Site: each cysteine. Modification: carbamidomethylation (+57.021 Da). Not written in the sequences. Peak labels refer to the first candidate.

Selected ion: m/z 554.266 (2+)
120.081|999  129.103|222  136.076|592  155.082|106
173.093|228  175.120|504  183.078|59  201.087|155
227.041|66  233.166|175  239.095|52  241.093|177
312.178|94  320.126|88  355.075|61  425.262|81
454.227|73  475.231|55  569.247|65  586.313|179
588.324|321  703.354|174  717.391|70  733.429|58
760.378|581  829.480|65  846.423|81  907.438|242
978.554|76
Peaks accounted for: {"y1 +R": 175.12, "y2 +H": 312.18, "y3 +L": 425.26, "y4 +Y": 588.32, "y5 +D": 703.35, "y6 +G": 760.38, "y7 +F": 907.44, "y7(2+)": 454.23, "b2 +EA": 201.09, "b2-H2O": 183.08, "a2": 173.09, "internal FGD": 320.13, "F immonium": 120.08, "Y immonium": 136.08}
First choice: EAFGDYLHR
Est. probability: 0.99
Modified residues: none | Formula: C50H70N14O15 | Calculated monoisotopic mass: 1106.5145 Da | Matched intensity: 74% | Bonds covered: 7 of 8 | Protein: Type I restriction enzyme endonuclease subunit (hsdR, Q578W6) | Taxon: Brucella abortus | Order taken from the database: E1-A2

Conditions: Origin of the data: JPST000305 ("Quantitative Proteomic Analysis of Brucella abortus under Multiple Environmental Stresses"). Organism: Brucella abortus. The sample: strain: 104-M; material: cells. The protease here was trypsin. Data were collected on Q Exactive.